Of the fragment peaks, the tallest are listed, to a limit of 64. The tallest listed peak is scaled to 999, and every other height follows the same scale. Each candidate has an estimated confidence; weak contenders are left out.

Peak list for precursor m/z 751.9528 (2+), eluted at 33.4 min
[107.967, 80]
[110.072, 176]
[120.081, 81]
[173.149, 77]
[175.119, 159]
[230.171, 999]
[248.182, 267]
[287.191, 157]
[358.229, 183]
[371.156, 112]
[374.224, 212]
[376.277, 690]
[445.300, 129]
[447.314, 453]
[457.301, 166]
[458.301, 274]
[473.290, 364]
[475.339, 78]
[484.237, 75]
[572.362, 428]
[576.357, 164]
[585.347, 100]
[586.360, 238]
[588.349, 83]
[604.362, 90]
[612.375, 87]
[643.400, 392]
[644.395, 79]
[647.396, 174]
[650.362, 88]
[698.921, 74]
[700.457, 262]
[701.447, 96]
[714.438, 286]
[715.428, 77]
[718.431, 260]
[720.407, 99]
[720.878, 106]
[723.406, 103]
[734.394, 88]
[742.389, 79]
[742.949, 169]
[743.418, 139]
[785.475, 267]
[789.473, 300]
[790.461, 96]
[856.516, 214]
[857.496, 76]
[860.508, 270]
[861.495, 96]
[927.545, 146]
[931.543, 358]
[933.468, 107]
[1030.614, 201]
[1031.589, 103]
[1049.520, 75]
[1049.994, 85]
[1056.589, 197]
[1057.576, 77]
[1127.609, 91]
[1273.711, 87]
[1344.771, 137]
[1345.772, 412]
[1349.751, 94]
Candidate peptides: {"(tmt)-GSVVAAAAAEAK(tmt)": "firm"}
Modified residues: a TMT 6/10/11-plex tag on the N-terminus and a TMT 6/10/11-plex tag on K12 | Bonds covered: 11 of 11 | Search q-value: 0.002 | Species: Rattus norvegicus | Neutral mass: 1501.891 Da
Assigned peaks: 230.171 -> cleaved tag, 287.191 -> b(1), 374.224 -> b(2), 376.277 -> y(1), 445.300 -> a(3), 447.314 -> y(2), 473.290 -> b(3), 572.362 -> b(4), 576.357 -> y(3), 643.400 -> b(5), 647.396 -> y(4), 714.438 -> b(6), 718.431 -> y(5), 742.949 -> p-H2O^2, 785.475 -> b(7), 789.473 -> y(6), 856.516 -> b(8), 860.508 -> y(7), 927.545 -> b(9), 931.543 -> y(8), 1030.614 -> y(9), 1056.589 -> b(10)

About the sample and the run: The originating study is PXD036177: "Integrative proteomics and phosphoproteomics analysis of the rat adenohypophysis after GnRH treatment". Sample species: Rattus norvegicus. Conditions of this sample: material: adenohypophysis; multiplexed conditions: negative control and GnRH (gonadorelin) treated. Digestion protease: trypsin. MS instrument: Q Exactive HF | fragmentation: HCD.